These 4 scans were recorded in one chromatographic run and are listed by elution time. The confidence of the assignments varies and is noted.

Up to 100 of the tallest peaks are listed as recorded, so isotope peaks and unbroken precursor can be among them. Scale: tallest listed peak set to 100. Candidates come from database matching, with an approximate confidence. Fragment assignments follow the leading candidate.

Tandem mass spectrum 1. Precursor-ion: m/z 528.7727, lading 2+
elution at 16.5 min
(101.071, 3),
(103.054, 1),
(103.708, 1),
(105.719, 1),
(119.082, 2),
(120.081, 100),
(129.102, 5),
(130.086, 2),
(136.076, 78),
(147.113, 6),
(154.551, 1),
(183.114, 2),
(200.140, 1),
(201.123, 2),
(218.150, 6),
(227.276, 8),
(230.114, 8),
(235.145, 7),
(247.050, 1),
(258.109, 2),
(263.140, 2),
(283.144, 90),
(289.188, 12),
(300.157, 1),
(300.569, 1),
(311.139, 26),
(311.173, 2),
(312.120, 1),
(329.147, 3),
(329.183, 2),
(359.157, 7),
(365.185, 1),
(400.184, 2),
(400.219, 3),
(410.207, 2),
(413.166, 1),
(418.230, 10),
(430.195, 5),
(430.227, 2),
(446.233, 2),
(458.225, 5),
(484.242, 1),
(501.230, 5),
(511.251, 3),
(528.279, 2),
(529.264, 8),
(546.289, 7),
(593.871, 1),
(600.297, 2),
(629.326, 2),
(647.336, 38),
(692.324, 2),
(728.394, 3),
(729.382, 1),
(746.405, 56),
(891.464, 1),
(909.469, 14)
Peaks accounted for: 147.113 y1 +K, 218.150 y2 +A, 289.188 y3 +A, 418.230 y4 +E, 546.289 y5 +Q, 647.336 y6 +T, 746.405 y7 +V, 909.469 y8 +Y, 311.139 b2 +FY, 410.207 b3 +V, 511.251 b4 +T, 129.102 y1-H2O, 130.086 y1-NH3, 200.140 y2-H2O, 201.123 y2-NH3, 400.219 y4-H2O, 629.326 y6-H2O, 728.394 y7-H2O, 729.382 y7-NH3, 891.464 y8-H2O, 446.233 y8-H2O++, 283.144 a2, 230.114 int(TQ), 235.145 int(YV-CO), 258.109 int(QE), 263.140 int(YV), 311.173 int(VTQ-H2O), 329.147 int(QEA), 329.183 int(VTQ), 359.157 int(TQE), 400.184 int(QEAA), 430.195 int(TQEA), 458.225 int(VTQE), 101.071 imm. Q, 120.081 imm. F, 136.076 imm. Y
Call: FYVTQEAAK
Match probability: 0.99

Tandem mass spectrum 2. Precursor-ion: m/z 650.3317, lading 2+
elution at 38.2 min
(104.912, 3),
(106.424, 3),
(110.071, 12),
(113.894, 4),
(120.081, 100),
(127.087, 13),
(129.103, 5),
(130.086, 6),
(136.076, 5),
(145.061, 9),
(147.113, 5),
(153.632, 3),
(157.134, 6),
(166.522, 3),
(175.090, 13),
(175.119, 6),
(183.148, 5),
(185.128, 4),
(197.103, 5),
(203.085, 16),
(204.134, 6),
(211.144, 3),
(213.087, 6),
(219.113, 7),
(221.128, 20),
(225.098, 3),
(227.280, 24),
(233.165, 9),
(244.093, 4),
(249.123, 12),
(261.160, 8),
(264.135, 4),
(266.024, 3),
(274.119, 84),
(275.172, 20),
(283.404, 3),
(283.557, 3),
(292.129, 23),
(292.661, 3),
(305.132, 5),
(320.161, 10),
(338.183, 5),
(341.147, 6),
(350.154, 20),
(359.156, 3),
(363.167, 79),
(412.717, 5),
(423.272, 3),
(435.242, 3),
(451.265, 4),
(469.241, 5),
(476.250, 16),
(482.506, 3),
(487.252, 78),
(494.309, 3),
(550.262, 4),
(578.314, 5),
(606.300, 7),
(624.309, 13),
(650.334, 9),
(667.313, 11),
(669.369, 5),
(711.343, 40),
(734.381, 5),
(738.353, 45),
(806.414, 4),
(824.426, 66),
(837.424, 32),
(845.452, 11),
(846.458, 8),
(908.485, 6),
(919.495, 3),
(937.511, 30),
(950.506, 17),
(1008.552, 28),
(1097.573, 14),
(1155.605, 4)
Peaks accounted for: 175.119 y1 +R, 338.183 y2 +Y, 667.313 y5 +TNN, 738.353 y6 +A, 837.424 y7 +V, 950.506 y8 +L, 1097.573 y9 +F, 203.085 b2 +AM, 350.154 b3 +F, 606.300 y10-NH3++, 175.090 a2, 650.334 p++, 120.081 imm. F, 136.076 imm. Y
Call: AMFLVATNNYR
Match probability: 0.99

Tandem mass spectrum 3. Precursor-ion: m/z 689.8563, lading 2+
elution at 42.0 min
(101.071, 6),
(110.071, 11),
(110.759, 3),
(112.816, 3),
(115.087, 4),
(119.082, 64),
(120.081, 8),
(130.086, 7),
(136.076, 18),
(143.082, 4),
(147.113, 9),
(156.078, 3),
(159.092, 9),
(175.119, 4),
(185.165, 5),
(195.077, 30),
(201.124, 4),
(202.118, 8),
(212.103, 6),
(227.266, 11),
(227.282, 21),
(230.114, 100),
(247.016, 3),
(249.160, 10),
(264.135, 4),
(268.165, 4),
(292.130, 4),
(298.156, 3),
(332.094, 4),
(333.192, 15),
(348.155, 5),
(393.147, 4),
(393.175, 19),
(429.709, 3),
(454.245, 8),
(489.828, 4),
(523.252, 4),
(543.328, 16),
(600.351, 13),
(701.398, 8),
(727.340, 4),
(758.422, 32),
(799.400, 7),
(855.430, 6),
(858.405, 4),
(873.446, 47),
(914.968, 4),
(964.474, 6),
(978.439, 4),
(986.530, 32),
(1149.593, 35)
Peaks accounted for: 147.113 y1 +K, 333.192 y2 +W, 543.328 y4 +PL, 600.351 y5 +G, 701.398 y6 +T, 758.422 y7 +G, 873.446 y8 +D, 986.530 y9 +I, 1149.593 y10 +Y, 230.114 b2 +TQ, 393.175 b3 +Y, 130.086 y1-NH3, 855.430 y8-H2O, 212.103 b2-H2O, 202.118 a2, 264.135 int(QY-CO), 268.165 int(GPL), 292.130 int(QY), 454.245 int(GPLW), 101.071 imm. Q, 136.076 imm. Y, 159.092 imm. W
Call: TQYIDGTGPLWK
Match probability: 0.99

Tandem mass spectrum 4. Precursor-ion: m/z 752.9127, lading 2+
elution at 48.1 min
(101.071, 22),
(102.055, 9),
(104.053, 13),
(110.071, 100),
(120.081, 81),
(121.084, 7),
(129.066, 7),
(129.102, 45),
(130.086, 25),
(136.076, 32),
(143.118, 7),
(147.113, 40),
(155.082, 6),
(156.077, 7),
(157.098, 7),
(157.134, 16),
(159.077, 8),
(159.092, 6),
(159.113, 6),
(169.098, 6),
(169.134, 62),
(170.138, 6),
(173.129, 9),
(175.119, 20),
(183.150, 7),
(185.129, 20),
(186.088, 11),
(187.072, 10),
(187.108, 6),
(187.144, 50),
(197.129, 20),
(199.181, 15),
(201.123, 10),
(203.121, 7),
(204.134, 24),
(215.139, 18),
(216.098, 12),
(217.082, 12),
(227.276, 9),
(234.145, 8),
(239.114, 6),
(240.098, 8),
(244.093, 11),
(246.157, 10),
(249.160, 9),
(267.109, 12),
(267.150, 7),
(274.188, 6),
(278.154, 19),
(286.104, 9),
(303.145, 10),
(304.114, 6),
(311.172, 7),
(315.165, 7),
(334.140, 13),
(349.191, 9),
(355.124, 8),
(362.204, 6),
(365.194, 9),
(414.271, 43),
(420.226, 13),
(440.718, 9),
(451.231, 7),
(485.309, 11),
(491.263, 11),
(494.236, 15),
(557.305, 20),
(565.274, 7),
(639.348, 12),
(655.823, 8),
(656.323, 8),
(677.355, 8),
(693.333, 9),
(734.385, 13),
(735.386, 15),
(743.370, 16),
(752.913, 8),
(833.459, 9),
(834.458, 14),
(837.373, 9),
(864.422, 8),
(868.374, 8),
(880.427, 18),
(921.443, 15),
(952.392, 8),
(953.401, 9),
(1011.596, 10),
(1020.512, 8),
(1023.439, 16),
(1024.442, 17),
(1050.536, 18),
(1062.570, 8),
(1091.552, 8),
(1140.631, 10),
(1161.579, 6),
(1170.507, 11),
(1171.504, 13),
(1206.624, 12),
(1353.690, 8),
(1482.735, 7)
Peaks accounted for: 147.113 y1 +K, 204.134 y2 +G, 414.271 y4 +PL, 485.309 y5 +A, 1140.631 y11, 639.348 y12++ +H, 157.098 b1 +(+43.01)-L, 365.194 b3 +AH, 494.236 b4 +E, 565.274 b5 +A, 693.333 b6 +Q, 921.443 b8 +LD, 1020.512 b9 +V, 1091.552 b10 +A, 130.086 y1-NH3, 187.108 y2-NH3, 129.102 a1, 752.913 p++, 101.071 imm. Q, 102.055 imm. E, 110.071 imm. H
Call: (+43.01)-LAHEAQLDVAPLGK
Match probability: 0.75

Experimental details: The enzyme used for digestion was trypsin. The method of fragmentation was HCD.